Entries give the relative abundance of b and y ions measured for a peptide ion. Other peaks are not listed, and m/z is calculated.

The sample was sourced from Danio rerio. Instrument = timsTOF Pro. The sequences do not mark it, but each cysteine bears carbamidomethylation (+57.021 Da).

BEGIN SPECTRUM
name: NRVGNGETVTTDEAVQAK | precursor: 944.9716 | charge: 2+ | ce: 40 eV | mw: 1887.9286
#ProductMz|abundance %|Annotation
346.208|53|y3
445.277|52|y4
516.314|40|y5
645.357|100|y6
727.348|66|b7
828.396|39|b8
927.464|16|b9
1028.512|39|b10
END SPECTRUM

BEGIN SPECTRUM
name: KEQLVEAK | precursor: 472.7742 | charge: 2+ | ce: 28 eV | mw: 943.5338
#ProductMz|abundance %|Annotation
218.150|40|y2
347.193|54|y3
386.203|36|b3
446.261|100|y4
499.287|35|b4
559.345|31|y5
598.356|27|b5
687.404|37|y6
727.398|28|b6
798.436|67|b7
816.446|84|y7
END SPECTRUM

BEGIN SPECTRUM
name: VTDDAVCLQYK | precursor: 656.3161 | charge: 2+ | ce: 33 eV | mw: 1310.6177
#ProductMz|abundance %|Annotation
310.176|51|y2
316.150|13|b3
431.177|33|b4
438.235|56|y3
502.214|13|b5
551.319|100|y4
601.283|50|b6
711.349|94|y5
761.313|31|b7
810.418|31|y6
874.398|28|b8
881.455|58|y7
996.482|59|y8
1111.509|72|y9
1165.519|65|b10
1212.557|40|y10
END SPECTRUM

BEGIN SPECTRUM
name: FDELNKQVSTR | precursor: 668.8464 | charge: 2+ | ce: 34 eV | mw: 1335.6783
#ProductMz|abundance %|Annotation
263.103|28|b2
363.199|33|y3
392.145|62|b3
462.267|47|y4
505.229|26|b4
590.326|100|y5
619.272|20|b5
718.421|40|y6
832.464|52|y7
875.426|27|b7
945.548|34|y8
974.494|13|b8
1074.590|13|y9
1189.617|6|y10
END SPECTRUM

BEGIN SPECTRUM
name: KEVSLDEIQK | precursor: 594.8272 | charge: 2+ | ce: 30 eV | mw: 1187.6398
#ProductMz|abundance %|Annotation
258.145|88|b2
275.171|95|y2
357.213|63|b3
388.255|56|y3
444.245|10|b4
517.298|58|y4
557.329|40|b5
632.325|40|y5
672.356|17|b6
745.409|34|y6
801.399|63|b7
832.441|100|y7
914.483|17|b8
931.509|8|y8
1042.542|16|b9
1060.552|17|y9
END SPECTRUM

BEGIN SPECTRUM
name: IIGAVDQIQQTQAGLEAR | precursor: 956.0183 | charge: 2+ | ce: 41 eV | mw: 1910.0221
#ProductMz|abundance %|Annotation
246.156|45|y2
284.197|74|b3
355.234|62|b4
375.199|78|y3
454.302|11|b5
488.283|34|y4
545.304|51|y5
569.329|15|b6
616.341|91|y6
697.388|71|b7
744.400|82|y7
810.472|100|b8
845.448|61|y8
938.531|70|b9
973.506|16|y9
1066.589|12|b10
1101.565|26|y10
1167.637|32|b11
1214.649|40|y11
1295.695|13|b12
1342.707|12|y12
1457.734|12|y13
1556.803|26|y14
END SPECTRUM

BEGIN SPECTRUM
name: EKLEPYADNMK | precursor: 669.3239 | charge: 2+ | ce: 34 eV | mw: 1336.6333
#ProductMz|abundance %|Annotation
258.145|31|b2
278.153|11|y2
371.229|99|b3
392.196|29|y3
500.271|50|b4
507.223|23|y4
578.260|26|y5
597.324|7|b5
741.324|9|y6
760.388|4|b6
831.425|3|b7
838.376|100|y7
946.452|6|b8
967.419|55|y8
1060.495|4|b9
1080.503|14|y9
1191.535|2|b10
1208.598|4|y10
END SPECTRUM

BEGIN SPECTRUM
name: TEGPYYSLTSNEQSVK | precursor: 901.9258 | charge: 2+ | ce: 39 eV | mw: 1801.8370
#ProductMz|abundance %|Annotation
231.098|62|b2
246.181|71|y2
288.119|100|b3
333.213|15|y3
385.172|64|b4
461.272|71|y4
548.235|65|b5
590.314|58|y5
704.357|32|y6
711.298|44|b6
791.389|44|y7
798.330|33|b7
892.437|17|y8
911.415|88|b8
1005.521|44|y9
1012.462|32|b9
1092.553|41|y10
1213.537|50|b11
1255.616|44|y11
1418.680|47|y12
END SPECTRUM

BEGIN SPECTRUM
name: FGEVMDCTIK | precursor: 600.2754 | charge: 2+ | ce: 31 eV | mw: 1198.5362
#ProductMz|abundance %|Annotation
260.197|20|y2
334.140|40|b3
361.245|19|y3
433.208|20|b4
521.275|24|y4
564.249|24|b5
636.302|55|y5
679.276|19|b6
767.343|100|y6
839.306|15|b7
866.411|49|y7
995.454|18|y8
1052.475|24|y9
1053.438|16|b9
END SPECTRUM

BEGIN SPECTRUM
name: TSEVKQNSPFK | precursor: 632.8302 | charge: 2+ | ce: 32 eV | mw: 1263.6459
#ProductMz|abundance %|Annotation
294.181|44|y2
318.130|38|b3
391.234|100|y3
417.198|49|b4
478.266|53|y4
545.293|40|b5
592.309|27|y5
673.352|55|b6
720.367|69|y6
787.394|49|b7
848.462|47|y7
874.427|9|b8
947.531|55|y8
1076.573|28|y9
END SPECTRUM

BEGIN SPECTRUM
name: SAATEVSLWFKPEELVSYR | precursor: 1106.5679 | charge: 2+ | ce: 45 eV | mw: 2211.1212
#ProductMz|abundance %|Annotation
331.161|23|b4
338.182|69|y2
425.214|30|y3
460.204|100|b5
524.283|30|y4
559.272|14|b6
637.367|14|y5
646.304|38|b7
759.388|11|b8
766.409|60|y6
895.452|12|y7
945.468|70|b9
992.505|26|y8
1092.536|12|b10
1120.600|12|y9
1267.668|17|y10
1453.747|16|y11
END SPECTRUM